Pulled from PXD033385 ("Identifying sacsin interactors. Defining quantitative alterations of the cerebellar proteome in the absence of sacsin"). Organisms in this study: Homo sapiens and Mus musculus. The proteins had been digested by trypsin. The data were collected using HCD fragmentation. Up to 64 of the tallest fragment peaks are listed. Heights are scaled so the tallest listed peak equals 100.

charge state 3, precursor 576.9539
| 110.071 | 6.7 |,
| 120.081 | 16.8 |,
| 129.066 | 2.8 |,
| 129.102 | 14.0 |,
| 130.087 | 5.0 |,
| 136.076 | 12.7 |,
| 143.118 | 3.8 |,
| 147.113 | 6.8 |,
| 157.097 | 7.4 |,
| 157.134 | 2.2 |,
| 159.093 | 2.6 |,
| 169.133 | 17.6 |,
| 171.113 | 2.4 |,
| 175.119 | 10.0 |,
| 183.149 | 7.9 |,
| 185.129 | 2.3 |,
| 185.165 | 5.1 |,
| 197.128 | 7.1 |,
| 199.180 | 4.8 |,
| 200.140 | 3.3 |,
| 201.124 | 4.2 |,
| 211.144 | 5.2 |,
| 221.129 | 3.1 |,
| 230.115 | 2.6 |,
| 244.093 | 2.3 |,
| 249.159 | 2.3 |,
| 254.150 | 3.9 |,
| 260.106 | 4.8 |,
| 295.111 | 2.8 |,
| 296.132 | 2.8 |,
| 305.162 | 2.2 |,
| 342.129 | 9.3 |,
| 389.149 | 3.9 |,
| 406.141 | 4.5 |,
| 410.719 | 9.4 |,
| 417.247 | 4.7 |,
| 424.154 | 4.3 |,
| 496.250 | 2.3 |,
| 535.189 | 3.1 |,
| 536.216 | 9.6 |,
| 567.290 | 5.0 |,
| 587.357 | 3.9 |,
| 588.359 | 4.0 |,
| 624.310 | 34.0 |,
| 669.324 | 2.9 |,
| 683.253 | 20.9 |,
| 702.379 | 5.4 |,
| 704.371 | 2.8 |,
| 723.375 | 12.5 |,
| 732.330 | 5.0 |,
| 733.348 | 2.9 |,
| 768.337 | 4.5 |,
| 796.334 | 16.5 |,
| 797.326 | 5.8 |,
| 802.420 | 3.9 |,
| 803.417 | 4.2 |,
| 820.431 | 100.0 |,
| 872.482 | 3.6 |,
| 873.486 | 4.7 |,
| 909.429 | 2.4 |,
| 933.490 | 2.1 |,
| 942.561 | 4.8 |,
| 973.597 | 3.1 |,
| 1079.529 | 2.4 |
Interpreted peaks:
* 175.12 = y1 +R
* 496.25 = y4 +SSF
* 567.29 = y5 +A
* 624.31 = y6 +G
* 723.38 = y7 +V
* 820.43 = y8 +P
* 410.72 = y8(2+)
* 260.11 = b2 +MQ
* 389.15 = b3 +E
* 536.22 = b4 +F
* 683.25 = b5 +M[Oxidation]
* 796.33 = b6 +I
* 909.43 = b7 +L
* 305.16 = y2-17
* 802.42 = y8-18
* 768.34 = a6
* 129.07 = int GA
* 129.10 = int VG-28
* 157.10 = int VG
* 169.13 = int PV-28
* 183.15 = int LP-28
* 197.13 = int PV
* 211.14 = int LP
* 254.15 = int PVG
* 295.11 = int FM[Oxidation]
* 406.14 = int EFM[Oxidation]-18
* 424.15 = int EFM[Oxidation]
* 120.08 = imm. F
Suggested sequence: MQEFM[Oxidation]ILPVGASSFR
Match probability: 99%
Modified residues: oxidation on M5
Molecular formula: C77H121N19O22S2
Calculated monoisotopic mass: 1727.8375 Da
Mass error: +1.4 ppm
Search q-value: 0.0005
Measured neutral mass: 1727.840 Da
Cleavage: one end was not made by the enzyme
Order taken from the database: M1-Q2, S12-F14